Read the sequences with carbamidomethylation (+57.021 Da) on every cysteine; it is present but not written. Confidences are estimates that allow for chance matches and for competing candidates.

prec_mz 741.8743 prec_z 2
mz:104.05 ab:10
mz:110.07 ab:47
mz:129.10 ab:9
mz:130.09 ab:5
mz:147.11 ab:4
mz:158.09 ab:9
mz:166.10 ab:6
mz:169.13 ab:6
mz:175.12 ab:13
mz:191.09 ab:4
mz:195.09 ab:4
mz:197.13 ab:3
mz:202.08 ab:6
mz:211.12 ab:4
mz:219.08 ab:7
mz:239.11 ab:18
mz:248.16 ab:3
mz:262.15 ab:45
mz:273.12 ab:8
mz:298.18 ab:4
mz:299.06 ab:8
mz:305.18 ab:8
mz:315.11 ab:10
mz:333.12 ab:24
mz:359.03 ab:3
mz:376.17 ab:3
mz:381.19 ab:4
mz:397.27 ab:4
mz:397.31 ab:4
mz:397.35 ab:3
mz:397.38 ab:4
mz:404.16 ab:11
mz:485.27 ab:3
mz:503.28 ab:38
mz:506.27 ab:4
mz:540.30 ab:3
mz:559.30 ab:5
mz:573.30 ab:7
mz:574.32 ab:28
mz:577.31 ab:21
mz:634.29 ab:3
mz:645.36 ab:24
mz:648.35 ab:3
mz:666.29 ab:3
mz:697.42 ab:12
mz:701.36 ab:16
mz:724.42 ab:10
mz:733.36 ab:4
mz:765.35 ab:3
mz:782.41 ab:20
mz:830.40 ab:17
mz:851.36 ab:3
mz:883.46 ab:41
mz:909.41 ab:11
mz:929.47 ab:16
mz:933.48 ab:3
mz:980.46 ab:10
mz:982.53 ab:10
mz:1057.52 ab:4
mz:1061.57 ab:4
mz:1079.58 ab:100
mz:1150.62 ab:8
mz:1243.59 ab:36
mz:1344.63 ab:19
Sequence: MSNAPVTHAAPTGTK, 0.99
Mods: none
Chemical formula: C62H103N19O21S
Calculated monoisotopic mass: 1481.7297 Da
Precursor mass error: +3.0 ppm
Explained intensity: 65%
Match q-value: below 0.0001
Stretches of unproven order: M1-S2, P11-T12
Fragment annotation: immonium M 104.05 | immonium H 110.07 | y1-18 129.10 | y1-17 130.09 | y1 147.11 | internal PV-28 169.13 | a2 191.09 | internal PV 197.13 | internal SN 202.08 | internal TH-28 211.12 | b2 219.08 | internal TH 239.11 | y2 248.16 | internal SNA 273.12 | internal PVT 298.18 | y3 305.18 | b3-18 315.11 | b3 333.12 | a4 376.17 | internal THAA 381.19 | b4 404.16 | y5-18 485.27 | y5 503.28 | internal PVTHA 506.27 | y11(2+) 540.30 | y6 574.32 | internal PVTHAA 577.31 | y7 645.36 | parent-17(2+) 733.36 | y8 782.41 | y9 883.46 | b10 980.46 | y10 982.53 | y11-18 1061.57 | y11 1079.58 | y12 1150.62

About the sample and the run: Sample from Schistosoma mansoni. Sample details: material: esophageal fragment; time: adult, 45 days after mouse infection. Proteolytic enzyme: trypsin.